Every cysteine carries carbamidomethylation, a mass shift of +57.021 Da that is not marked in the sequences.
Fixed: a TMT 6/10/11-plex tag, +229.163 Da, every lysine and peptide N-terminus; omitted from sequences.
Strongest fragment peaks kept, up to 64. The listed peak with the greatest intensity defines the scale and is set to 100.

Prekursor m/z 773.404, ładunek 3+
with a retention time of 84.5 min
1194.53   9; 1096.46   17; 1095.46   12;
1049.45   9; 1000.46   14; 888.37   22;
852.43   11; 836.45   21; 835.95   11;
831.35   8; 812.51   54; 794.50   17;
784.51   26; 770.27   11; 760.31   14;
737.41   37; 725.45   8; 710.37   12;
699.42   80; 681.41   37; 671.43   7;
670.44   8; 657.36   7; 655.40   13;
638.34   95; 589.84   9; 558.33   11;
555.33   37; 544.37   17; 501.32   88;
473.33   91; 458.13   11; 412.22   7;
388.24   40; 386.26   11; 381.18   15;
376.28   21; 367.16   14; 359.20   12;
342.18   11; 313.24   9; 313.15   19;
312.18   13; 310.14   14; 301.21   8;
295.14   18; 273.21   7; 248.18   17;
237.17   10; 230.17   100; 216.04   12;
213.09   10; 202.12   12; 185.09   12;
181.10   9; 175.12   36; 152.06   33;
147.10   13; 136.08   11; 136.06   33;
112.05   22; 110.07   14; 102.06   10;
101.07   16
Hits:
1. ASLPTLPSQVY[Phospho]DVPTQHR: 90%
Elemental formula: C97[13C]4H162N26[15N]O33P
Theoretical neutral mass: 2317.1671 Da
Explained intensity: 64%
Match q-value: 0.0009
Species: Homo sapiens
Measured neutral mass: 2317.190 Da
What each peak is: 101.07 (imm Q); 110.07 (imm H); 136.08 (imm Y); 175.12 (y1); 185.09 (int(PS)); 216.04 (imm Y(ph)); 230.17 (intact tag); 273.21 (a1); 295.14 (int(PSQ-H2O)); 301.21 (b1); 312.18 (y2); 313.15 (int(PSQ)); 388.24 (b2); 412.22 (int(PSQV)); 458.13 (int(VY[Phospho]D)); 473.33 (a3); 501.32 (b3); 638.34 (y5); 671.43 (a5); 681.41 (b5-H2O); 699.42 (b5); 737.41 (y6); 770.27 (int(PSQVY[Phospho]D)); 784.51 (a6); 794.50 (b6-H2O); 812.51 (b6); 852.43 (y7); 1095.46 (y8); 1194.53 (y9)

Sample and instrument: The specimen is from Homo sapiens. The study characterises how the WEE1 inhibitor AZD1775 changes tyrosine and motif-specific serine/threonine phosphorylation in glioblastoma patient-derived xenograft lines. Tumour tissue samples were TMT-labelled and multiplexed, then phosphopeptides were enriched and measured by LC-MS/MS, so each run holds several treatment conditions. Sample conditions: strain: patient-derived xenograft line GBM22; material: glioblastoma xenograft tumour tissue; health: glioblastoma; method: TMT6plex labelling. The digestion used trypsin. How were the ions fragmented? By HCD.